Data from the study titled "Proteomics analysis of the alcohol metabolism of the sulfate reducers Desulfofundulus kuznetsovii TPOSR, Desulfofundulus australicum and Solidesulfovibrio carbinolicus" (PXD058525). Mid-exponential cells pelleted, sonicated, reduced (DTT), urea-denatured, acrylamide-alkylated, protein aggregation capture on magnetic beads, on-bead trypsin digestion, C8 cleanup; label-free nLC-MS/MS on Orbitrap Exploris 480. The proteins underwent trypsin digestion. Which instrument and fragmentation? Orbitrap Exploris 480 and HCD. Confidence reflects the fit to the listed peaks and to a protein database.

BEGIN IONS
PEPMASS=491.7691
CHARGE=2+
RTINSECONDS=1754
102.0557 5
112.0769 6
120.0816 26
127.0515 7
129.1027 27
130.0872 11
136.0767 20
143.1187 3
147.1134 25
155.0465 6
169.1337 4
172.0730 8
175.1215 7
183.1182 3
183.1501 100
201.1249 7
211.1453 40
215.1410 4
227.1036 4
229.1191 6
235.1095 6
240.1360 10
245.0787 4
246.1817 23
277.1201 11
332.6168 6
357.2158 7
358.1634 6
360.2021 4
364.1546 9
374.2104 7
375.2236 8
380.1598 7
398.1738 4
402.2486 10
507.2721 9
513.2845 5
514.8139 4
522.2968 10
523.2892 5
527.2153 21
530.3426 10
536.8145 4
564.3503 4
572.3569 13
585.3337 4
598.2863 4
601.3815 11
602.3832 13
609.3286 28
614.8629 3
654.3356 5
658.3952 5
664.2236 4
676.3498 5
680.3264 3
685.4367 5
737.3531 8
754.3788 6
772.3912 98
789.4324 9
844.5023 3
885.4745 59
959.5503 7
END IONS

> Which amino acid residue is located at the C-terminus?
Lysine (K)

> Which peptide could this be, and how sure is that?
PLYSFEVK (99%)

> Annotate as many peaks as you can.
147.1134 y1 | 246.1817 y2 | 375.2236 y3 | 522.2968 y4 | 609.3286 y5 | 772.3912 y6 | 885.4745 y7 | 211.1453 b2 | 374.2104 b3 | 737.3531 b6 | 129.1027 y1-H2O | 130.0872 y1-NH3 | 357.2158 y3-H2O | 754.3788 y6-H2O | 183.1501 a2 | 201.1249 internal-EV-CO | 229.1191 internal-EV | 235.1095 internal-SF | 277.1201 internal-FE | 364.1546 internal-SFE | 380.1598 internal-YSF-H2O | 398.1738 internal-YSF | 527.2153 internal-YSFE | 102.0557 imm. E | 120.0816 imm. F | 136.0767 imm. Y

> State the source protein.
Membrane fusion protein biotin-lipoyl like domain-containing protein (C3Y92_05345, A0A4P6HI28, Solidesulfovibrio carbinolicus), residues 72 to 79.

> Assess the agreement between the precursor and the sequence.
The error is +6.6 ppm, given a calculated m/z of 491.7658.

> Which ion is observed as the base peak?
mz=183.1501; ion=a2; description=the first 2 residues (PL), charge 1+, minus CO